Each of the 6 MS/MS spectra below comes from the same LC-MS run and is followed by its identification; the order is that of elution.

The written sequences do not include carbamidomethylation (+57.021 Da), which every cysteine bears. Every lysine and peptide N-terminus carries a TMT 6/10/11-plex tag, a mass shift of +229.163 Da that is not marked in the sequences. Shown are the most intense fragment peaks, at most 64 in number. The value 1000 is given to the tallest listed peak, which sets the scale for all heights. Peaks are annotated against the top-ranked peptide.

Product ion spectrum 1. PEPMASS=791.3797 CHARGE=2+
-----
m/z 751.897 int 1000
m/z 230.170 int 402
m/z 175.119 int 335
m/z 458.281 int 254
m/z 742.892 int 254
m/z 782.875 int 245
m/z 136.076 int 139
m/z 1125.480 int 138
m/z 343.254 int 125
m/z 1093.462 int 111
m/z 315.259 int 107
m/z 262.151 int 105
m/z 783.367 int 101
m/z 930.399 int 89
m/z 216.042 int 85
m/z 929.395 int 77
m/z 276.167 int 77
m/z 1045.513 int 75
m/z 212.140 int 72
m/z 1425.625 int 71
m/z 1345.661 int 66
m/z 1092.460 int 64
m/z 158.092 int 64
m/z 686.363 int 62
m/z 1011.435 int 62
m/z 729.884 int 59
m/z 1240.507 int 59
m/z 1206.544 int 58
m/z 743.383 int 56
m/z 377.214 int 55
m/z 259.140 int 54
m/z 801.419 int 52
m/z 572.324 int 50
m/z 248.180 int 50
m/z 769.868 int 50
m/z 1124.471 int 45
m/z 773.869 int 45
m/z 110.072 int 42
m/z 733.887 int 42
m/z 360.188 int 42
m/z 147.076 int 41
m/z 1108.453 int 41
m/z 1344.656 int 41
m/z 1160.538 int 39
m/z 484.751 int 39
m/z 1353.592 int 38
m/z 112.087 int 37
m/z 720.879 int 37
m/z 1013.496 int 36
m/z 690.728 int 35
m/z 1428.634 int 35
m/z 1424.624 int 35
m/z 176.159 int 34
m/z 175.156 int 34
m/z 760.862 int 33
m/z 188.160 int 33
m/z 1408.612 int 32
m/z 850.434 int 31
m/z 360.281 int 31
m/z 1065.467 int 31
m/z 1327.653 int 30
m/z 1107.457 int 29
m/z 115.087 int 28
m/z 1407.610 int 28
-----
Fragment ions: 112.087 (immonium R-NH3) | 136.076 (immonium Y) | 158.092 (y1-NH3) | 175.119 (y1) | 216.042 (immonium Y(ph)) | 230.170 (tag ion) | 259.140 (y2-NH3) | 276.167 (y2) | 315.259 (a1) | 343.254 (b1) | 360.188 (y3-NH3) | 377.214 (y3) | 458.281 (b2) | 572.324 (b3) | 686.363 (b5) | 929.395 (b6) | 930.399 (b6 13C) | 1092.460 (b7) | 1107.457 (y9-NH3) | 1124.471 (y9)
Leading candidate: LDNGGY[+79.9663]YITTR
Conf.: probable, 95%
Other candidates: none

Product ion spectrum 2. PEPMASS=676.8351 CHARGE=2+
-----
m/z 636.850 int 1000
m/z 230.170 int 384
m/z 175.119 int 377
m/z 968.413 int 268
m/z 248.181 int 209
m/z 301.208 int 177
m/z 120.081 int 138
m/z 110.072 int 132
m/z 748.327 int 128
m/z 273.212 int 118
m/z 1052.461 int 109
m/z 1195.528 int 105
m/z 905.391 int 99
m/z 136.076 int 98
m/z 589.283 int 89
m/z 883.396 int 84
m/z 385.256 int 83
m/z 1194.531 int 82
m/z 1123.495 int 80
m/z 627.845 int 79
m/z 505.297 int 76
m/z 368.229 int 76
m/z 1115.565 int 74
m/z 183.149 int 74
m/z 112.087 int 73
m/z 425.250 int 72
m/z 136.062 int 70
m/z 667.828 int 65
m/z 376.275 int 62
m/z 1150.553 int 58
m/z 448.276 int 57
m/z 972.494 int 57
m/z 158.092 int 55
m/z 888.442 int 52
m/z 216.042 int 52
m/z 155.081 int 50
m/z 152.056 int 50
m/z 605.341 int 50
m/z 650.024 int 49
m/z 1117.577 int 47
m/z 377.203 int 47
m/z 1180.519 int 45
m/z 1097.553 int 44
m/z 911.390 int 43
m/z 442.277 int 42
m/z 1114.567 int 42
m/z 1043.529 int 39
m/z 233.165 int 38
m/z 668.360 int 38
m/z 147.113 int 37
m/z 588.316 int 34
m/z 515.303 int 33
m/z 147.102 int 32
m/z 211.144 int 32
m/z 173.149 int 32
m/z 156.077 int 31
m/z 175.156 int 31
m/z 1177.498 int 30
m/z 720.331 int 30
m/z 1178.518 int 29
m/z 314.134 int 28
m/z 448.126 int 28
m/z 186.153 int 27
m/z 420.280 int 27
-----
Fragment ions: 112.087 (immonium R-NH3) | 120.081 (immonium F) | 136.076 (immonium Y) | 158.092 (y1-NH3) | 175.119 (y1) | 216.042 (immonium Y(ph)) | 230.170 (tag ion) | 273.212 (a1) | 301.208 (b1) | 368.229 (y3-NH3) | 385.256 (y3) | 420.280 (a2) | 425.250 (y4-NH3) | 442.277 (y4) | 448.126 (internal FGY[+79.9663]) | 448.276 (b2) | 505.297 (b3) | 588.316 (y5-NH3) | 605.341 (y5) | 627.845 (parent-H3PO4++) | 667.828 (parent-H2O++) | 720.331 (a4) | 748.327 (b4) | 883.396 (a5) | 905.391 (y7) | 911.390 (b5) | 968.413 (b6) | 1052.461 (y8)
Leading candidate: AFGY[+79.9663]YGPLR
Conf.: secure, 99%
Other candidates: none

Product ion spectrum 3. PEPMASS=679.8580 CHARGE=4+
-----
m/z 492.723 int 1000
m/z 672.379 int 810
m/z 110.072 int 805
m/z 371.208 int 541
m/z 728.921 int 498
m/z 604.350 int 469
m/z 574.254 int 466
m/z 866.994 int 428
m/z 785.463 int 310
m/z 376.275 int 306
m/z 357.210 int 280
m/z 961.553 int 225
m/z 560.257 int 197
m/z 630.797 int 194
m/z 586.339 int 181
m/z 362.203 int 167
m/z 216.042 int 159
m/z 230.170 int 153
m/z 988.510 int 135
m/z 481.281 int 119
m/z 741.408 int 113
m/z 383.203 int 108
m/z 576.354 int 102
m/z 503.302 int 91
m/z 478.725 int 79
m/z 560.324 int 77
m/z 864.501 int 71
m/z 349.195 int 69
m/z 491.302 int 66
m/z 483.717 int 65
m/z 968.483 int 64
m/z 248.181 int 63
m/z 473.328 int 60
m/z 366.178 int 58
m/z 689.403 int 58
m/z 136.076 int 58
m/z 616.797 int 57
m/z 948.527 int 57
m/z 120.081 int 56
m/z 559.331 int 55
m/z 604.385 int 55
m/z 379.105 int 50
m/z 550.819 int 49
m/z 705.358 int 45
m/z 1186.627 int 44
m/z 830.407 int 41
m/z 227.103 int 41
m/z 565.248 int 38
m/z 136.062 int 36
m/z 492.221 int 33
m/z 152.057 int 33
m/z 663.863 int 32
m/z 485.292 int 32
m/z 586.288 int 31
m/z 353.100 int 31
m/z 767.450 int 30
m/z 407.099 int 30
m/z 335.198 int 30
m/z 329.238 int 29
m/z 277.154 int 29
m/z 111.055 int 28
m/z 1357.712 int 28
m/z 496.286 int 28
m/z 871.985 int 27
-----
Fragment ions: 110.072 (immonium H) | 136.076 (immonium Y) | 216.042 (immonium Y(ph)) | 227.103 (internal PE) | 230.170 (tag ion) | 277.154 (internal YL) | 329.238 (b1) | 362.203 (b5-H2O++) | 371.208 (b5++) | 376.275 (y1) | 379.105 (internal Y[+79.9663]Y-CO) | 383.203 (internal PER) | 407.099 (internal Y[+79.9663]Y) | 481.281 (y6++) | 483.717 (b6-H2O++) | 485.292 (b3-H2O) | 491.302 (y2) | 492.723 (b6++) | 496.286 (internal LPER) | 503.302 (b3) | 550.819 (y7-NH3++) | 559.331 (y7++) | 565.248 (b7-H2O++) | 574.254 (b7++) | 576.354 (a4) | 586.288 (internal PPYLD) | 586.339 (b4-H2O) | 604.350 (b4) | 604.385 (y3) | 630.797 (b8++) | 663.863 (y9-NH3++) | 672.379 (y9++) | 728.921 (y10++) | 741.408 (b5) | 767.450 (y4) | 785.463 (y11++) | 864.501 (y5) | 866.994 (y12++) | 961.553 (y6) | 988.510 (y13++)
Leading candidate: VSSTHY[+79.9663]YLLPERPPYLDK
Conf.: secure, 98%
Other candidates: none

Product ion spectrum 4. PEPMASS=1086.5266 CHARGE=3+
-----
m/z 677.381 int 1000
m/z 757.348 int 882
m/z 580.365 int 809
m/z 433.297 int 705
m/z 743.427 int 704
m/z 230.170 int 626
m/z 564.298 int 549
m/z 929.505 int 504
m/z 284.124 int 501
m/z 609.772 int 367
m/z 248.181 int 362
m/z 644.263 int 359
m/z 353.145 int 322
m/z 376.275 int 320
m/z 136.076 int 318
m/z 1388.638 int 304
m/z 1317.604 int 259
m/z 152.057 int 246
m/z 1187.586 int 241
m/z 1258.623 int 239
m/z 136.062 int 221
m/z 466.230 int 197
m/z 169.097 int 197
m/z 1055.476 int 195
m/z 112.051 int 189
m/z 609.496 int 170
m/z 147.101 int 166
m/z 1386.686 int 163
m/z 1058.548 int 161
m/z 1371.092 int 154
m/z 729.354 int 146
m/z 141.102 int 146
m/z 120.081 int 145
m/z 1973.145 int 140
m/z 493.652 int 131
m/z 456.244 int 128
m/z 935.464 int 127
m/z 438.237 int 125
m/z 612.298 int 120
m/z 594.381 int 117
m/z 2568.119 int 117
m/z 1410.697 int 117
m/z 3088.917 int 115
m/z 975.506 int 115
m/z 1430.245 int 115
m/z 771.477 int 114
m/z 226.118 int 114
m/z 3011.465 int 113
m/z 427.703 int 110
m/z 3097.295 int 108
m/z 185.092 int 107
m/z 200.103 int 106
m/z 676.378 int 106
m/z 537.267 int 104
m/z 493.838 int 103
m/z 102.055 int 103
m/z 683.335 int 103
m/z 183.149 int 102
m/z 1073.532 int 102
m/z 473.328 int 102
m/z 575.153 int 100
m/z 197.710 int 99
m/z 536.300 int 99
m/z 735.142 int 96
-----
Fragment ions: 102.055 (immonium E) | 120.081 (immonium F) | 136.076 (immonium Y) | 141.102 (internal AP-CO) | 169.097 (internal AP) | 185.092 (internal PS) | 200.103 (internal QA) | 230.170 (tag ion) | 284.124 (internal PAD) | 376.275 (y1) | 433.297 (y2) | 580.365 (y3) | 612.298 (internal PADSIQ) | 644.263 (b3) | 729.354 (a4) | 743.427 (y4) | 757.348 (b4) | 929.505 (y5) | 935.464 (y14++) | 1055.476 (b7) | 1058.548 (y6) | 1187.586 (y7) | 1258.623 (y8) | 1317.604 (b9) | 1386.686 (y9) | 1388.638 (b10)
Leading candidate: NGY[+79.9663]IPSNYVAPADSIQAEEWYFGK
Conf.: probable, 85%
Other candidates: NGYIPSNY[+79.9663]VAPADSIQAEEWYFGK (outside chance, 15%)

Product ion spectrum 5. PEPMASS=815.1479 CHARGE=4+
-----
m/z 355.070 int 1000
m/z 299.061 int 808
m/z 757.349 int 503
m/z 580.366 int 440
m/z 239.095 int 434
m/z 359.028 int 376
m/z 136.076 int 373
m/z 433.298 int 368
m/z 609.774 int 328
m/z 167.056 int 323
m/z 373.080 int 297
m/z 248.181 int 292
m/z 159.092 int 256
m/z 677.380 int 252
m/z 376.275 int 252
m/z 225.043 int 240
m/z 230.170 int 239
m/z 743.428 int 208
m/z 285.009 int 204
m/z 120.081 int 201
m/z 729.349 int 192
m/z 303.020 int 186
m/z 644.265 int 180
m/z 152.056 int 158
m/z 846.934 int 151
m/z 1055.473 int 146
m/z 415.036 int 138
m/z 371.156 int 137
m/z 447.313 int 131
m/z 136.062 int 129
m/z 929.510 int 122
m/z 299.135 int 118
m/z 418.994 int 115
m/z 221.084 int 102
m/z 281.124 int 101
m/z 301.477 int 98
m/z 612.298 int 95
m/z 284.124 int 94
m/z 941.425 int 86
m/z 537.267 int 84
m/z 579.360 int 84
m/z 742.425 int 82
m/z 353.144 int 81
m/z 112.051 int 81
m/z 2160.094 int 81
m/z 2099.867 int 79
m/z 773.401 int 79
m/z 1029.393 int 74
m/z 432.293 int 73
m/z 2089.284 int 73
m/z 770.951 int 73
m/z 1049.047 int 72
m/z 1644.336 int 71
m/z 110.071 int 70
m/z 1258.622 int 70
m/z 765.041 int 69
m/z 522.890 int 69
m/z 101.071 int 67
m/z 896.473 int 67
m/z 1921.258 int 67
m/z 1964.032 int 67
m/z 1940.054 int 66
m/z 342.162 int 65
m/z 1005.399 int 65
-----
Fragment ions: 101.071 (immonium Q) | 120.081 (immonium F) | 136.076 (immonium Y) | 159.092 (immonium W) | 230.170 (tag ion) | 281.124 (internal PSN-H2O) | 284.124 (internal PAD) | 299.135 (internal PSN) | 371.156 (internal PADS) | 376.275 (y1) | 433.298 (y2) | 580.366 (y3) | 612.298 (internal PADSIQ) | 644.265 (b3) | 729.349 (a4) | 743.428 (y4) | 757.349 (b4) | 929.510 (y5) | 941.425 (b6) | 1055.473 (b7) | 1258.622 (y8)
Leading candidate: NGY[+79.9663]IPSNYVAPADSIQAEEWYFGK
Conf.: probable, 90%
Other candidates: none

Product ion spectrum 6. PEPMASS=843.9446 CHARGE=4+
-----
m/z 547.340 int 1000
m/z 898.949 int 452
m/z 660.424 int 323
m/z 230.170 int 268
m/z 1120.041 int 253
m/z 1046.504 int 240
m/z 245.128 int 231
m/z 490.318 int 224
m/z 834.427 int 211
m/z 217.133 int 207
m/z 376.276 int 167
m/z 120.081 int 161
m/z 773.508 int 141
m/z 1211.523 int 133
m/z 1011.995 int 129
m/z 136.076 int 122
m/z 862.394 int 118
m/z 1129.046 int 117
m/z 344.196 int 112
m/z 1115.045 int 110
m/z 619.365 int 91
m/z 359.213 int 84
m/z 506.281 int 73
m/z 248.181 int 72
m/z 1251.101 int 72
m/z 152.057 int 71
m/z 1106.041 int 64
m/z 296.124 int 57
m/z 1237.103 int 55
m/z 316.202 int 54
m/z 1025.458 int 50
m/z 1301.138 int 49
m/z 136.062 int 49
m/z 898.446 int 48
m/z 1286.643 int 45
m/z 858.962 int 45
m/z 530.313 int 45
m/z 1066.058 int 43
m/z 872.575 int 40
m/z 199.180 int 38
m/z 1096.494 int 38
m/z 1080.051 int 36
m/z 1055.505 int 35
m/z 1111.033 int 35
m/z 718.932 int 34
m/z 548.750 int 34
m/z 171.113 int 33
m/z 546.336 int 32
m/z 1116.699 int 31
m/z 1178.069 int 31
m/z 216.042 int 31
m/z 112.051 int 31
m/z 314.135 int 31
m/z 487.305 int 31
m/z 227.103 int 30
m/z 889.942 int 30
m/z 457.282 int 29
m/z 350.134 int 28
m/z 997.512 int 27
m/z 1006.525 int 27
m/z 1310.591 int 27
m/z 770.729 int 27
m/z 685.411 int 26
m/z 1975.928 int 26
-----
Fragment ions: 120.081 (immonium F) | 136.076 (immonium Y) | 171.113 (internal LG) | 216.042 (immonium Y(ph)) | 217.133 (internal FP-CO) | 227.103 (internal EP) | 230.170 (tag ion) | 245.128 (internal FP) | 296.124 (internal PES-H2O) | 314.135 (internal PES) | 344.196 (internal PFV) | 350.134 (internal YAD) | 359.213 (b1) | 376.276 (y1) | 457.282 (internal PFVI) | 487.305 (internal KE) | 490.318 (y2) | 506.281 (b2) | 530.313 (y3-NH3) | 547.340 (y3) | 619.365 (b3) | 660.424 (y4) | 773.508 (y5) | 834.427 (b9++) | 862.394 (b4) | 872.575 (y6) | 889.942 (b10-H2O++) | 898.949 (b10++) | 1011.995 (b12++) | 1025.458 (b5) | 1046.504 (b13-H2O++) | 1055.505 (b13++) | 1096.494 (b6) | 1116.699 (y8) | 1120.041 (b14-H2O++) | 1129.046 (b14++) | 1211.523 (b7) | 1251.101 (b16++) | 1310.591 (b8)
Leading candidate: EFIY[+79.9663]YADVKEPESFPFVILGNK
Conf.: probable, 90%
Other candidates: none

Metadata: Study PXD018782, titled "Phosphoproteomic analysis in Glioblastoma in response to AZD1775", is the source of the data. Taxon: Homo sapiens. The study characterises how the WEE1 inhibitor AZD1775 changes tyrosine and motif-specific serine/threonine phosphorylation in glioblastoma patient-derived xenograft lines. Tumour tissue samples were TMT-labelled and multiplexed, then phosphopeptides were enriched and measured by LC-MS/MS, so each run holds several treatment conditions. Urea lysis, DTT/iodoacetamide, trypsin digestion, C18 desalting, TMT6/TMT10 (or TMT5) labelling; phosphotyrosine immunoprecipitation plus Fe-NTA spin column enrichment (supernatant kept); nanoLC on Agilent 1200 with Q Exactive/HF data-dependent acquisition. The sample: strain: patient-derived xenograft line GBM84; material: glioblastoma xenograft tumour tissue; health: glioblastoma; method: TMT6plex labelling. Proteolytic enzyme: trypsin. Peptides were fragmented with HCD.